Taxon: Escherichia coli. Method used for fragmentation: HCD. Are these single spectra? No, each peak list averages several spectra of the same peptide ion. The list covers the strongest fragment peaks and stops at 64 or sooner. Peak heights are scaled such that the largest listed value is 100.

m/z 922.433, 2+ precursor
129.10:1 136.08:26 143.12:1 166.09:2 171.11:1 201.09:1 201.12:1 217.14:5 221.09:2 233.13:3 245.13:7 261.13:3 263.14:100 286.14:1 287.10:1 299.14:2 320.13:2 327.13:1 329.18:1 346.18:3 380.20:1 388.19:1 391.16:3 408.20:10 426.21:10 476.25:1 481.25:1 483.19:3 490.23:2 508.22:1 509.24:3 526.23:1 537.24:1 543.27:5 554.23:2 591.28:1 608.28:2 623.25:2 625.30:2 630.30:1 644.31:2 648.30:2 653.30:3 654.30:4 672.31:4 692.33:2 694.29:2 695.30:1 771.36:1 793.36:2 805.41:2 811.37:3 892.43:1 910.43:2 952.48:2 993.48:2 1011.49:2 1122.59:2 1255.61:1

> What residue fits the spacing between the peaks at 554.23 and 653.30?
The match is valine (V): gap 99.07, residue mass 99.07.

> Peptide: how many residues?
16 amino acid residues.

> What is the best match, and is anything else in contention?
YGFDAVSAVTPFYYPF - confident, 99%

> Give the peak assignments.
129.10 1 n/a
136.08 26 immonium Y
143.12 1 internal-AV-CO
166.09 2 y1
171.11 1 internal-AV
201.09 1 n/a
201.12 1 internal-VT
217.14 5 n/a
221.09 2 b2
233.13 3 internal-YP-CO
245.13 7 y2-H2O
261.13 3 internal-YP
263.14 100 y2
286.14 1 internal-DAV
287.10 1 n/a
299.14 2 internal-YY-CO
320.13 2 internal-GFD
327.13 1 internal-YY
329.18 1 internal-AVSA
346.18 3 internal-TPF
380.20 1 n/a
388.19 1 n/a
391.16 3 internal-GFDA
408.20 10 y3-H2O
426.21 10 y3
476.25 1 n/a
481.25 1 n/a
483.19 3 b4
490.23 2 n/a
508.22 1 n/a
509.24 3 internal-TPFY
526.23 1 a5
537.24 1 n/a
543.27 5 n/a
554.23 2 b5
591.28 1 n/a
608.28 2 n/a
623.25 2 n/a
625.30 2 a6
630.30 1 n/a
644.31 2 n/a
648.30 2 n/a
653.30 3 b6
654.30 4 n/a
672.31 4 n/a
692.33 2 n/a
694.29 2 n/a
695.30 1 n/a
771.36 1 n/a
793.36 2 b8-H2O
805.41 2 n/a
811.37 3 b8
892.43 1 b9-H2O
910.43 2 b9
952.48 2 n/a
993.48 2 b10-H2O
1011.49 2 b10
1122.59 2 n/a
1255.61 1 b12

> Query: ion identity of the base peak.
The peak at m/z 263.14 comes from y2, that is, the last 2 residues (PF), charge 1+.

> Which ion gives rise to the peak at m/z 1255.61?
Ion: b12. m/z: 1255.61. Corresponds to the first 12 residues (YGFDAVSAVTPF), charge 1+.

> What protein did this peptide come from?
N-acetylneuraminate lyase (nanA, P0A6L4), residues 98 to 113.

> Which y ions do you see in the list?
y1, y2 and y3.